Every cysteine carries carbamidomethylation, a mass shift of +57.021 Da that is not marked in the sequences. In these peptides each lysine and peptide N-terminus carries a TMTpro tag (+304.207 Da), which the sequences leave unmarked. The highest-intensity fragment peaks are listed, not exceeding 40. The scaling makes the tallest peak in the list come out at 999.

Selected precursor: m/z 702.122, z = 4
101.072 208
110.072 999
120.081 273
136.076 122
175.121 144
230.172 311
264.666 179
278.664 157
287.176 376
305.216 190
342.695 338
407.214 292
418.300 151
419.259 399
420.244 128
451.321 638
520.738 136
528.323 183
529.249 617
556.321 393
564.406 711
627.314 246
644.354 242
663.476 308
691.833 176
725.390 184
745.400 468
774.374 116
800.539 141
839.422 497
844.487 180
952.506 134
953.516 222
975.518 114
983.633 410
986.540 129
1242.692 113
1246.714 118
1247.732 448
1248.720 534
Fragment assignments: 451.321: y1 +K; 564.406: y2 +L; 663.476: y3 +V; 800.539: y4 +H; 420.244: y8^3+; 419.259: b1 +N; 556.321: b2 +H; 278.664: b2^2+; 342.695: b3^2+ +Q; 407.214: b4^2+ +E; 529.249: b6^2+ +ED; 774.374: b10^2+; 520.738: b6-NH3^2+; 627.314: b8-H2O^2+; 691.833: b9-H2O^2+; 528.323: a2; 101.072: immonium Q; 110.072: immonium H; 120.081: immonium F; 305.216: intact tag
Best hit: NHQEEDLTEFLCANHVLK - 0.99
Modified residues: only the fixed ones
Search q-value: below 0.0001
Protein match: Protein canopy homolog 3 (Cnpy3, Q9DAU1)
Organism: Mus musculus
Observed mass: 2804.459 Da
Order not fixed by the main ion series: E5-D6, L7-F10, L11-N14

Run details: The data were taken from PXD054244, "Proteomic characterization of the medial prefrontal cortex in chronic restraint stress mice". Species of origin: Mus musculus. Protein cleavage by trypsin. Instrument: Orbitrap Fusion Lumos.